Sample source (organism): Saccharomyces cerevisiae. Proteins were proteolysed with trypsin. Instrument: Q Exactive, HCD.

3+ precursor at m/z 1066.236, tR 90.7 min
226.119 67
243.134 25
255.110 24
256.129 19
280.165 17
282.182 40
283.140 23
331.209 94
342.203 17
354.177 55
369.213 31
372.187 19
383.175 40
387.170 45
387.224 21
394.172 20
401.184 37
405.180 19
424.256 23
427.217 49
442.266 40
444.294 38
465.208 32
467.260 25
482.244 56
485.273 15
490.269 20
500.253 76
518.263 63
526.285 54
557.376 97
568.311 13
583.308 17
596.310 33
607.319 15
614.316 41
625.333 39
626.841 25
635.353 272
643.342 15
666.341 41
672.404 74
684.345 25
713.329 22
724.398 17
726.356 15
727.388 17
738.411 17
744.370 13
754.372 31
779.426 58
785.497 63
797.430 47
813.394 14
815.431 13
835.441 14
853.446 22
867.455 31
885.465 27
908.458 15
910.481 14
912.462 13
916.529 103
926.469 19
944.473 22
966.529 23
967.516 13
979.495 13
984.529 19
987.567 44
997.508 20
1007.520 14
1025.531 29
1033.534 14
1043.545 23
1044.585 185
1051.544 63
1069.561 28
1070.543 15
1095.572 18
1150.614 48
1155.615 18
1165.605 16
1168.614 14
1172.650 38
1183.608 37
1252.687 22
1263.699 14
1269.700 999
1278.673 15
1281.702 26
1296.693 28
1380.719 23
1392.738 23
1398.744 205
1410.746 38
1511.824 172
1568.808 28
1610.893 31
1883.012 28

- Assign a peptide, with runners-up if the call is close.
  {"ISVSMPSIEVGTIGGGTVLEPQGAMLDLLGVR": "very high, 99%"}

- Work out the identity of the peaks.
    331.209 y3 +GVR
  444.294 y4 +L
  557.376 y5 +L
  672.404 y6 +D
  916.529 y8 +ML
  987.567 y9 +A
  1044.585 y10 +G
  1172.650 y11 +Q
  1269.700 y12 +P
  635.353 y12++
  1398.744 y13 +E
  1511.824 y14 +L
  1610.893 y15 +V
  1883.012 y19
  387.224 b4
  518.263 b5 +M
  815.431 b8 +PSI
  944.473 b9 +E
  1043.545 b10 +V
  1155.615 y11-NH3
  626.841 y12-NH3++
  1380.719 y13-H2O
  282.182 b3-H2O
  369.213 b4-H2O
  500.253 b5-H2O
  684.345 b7-H2O
  797.430 b8-H2O
  926.469 b9-H2O
  1025.531 b10-H2O
  1183.608 b12-H2O
  1296.693 b13-H2O
  1568.808 b17-H2O
  490.269 a5
  226.119 internal PQ
  243.134 internal IE
  283.140 internal PQG
  342.203 internal IEV
  354.177 internal PQGA
  405.180 internal SVSM
  427.217 internal PSIE
  526.285 internal PSIEV
  583.308 internal PSIEVG

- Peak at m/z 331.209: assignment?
  mz=331.209; ion=y3; description=the last 3 residues (GVR), charge 1+

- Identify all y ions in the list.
  y3, y4, y5, y6, y8, y9, y10, y11, y12, y13, y14, y15 and y19.

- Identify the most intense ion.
  Ion y12 is the peak at m/z 1269.700: the last 12 residues (PQGAMLDLLGVR), charge 1+.

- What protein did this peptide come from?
  3-hydroxy-3-methylglutaryl-coenzyme A reductase 1 (HMG1, P12683), residues 947 to 978; number of other genes with the same peptide: 1.